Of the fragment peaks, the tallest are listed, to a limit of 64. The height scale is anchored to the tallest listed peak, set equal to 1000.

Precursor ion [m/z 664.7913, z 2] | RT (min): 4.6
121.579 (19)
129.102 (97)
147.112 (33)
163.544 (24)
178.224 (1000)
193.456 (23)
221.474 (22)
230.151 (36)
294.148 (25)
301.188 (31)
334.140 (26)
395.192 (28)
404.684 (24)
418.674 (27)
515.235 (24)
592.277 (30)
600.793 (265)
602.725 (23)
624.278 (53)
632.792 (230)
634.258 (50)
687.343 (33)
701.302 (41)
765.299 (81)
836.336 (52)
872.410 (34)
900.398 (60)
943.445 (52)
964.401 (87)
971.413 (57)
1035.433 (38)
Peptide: RSM[Oxidation]EGGMAQAM[Oxidation]K (0.85)
Chemical formula: C50H89N17O19S3; Intensity explained: 34%; Cleavages seen: 6 of 11; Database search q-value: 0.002; Neutral mass: 1327.568 Da; Residues the ladder does not order: R1-G6
Fragment annotation: 129.102 y(1)-H2O; 147.112 y(1); 230.151 y(2)-CH4SO; 294.148 y(2); 301.188 y(3)-CH4SO; 418.674 b(8)^2; 632.792 precursor-CH4SO^2; 634.258 b(6); 701.302 b(7)-CH4SO; 765.299 b(7); 836.336 b(8); 900.398 b(9)-CH4SO; 964.401 b(9); 1035.433 b(10)

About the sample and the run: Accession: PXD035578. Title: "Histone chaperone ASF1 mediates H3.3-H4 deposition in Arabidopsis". This sample is of Arabidopsis thaliana origin. The study asks whether the Arabidopsis histone chaperone ASF1 works with the HIRA (H3.3) or CAF-1 (H3.1) deposition pathway. Immunoprecipitation-mass spectrometry of tagged ASF1A and ASF1B from inflorescences identified interacting proteins, alongside genetic, chromatin and transcriptomic analyses of asf1 mutants. Experimental condition: strain: Col-0; method: IP-MS, 140 min gradient, Orbitrap. Peptides were generated by digestion with trypsin. MS/MS fragmentation: HCD.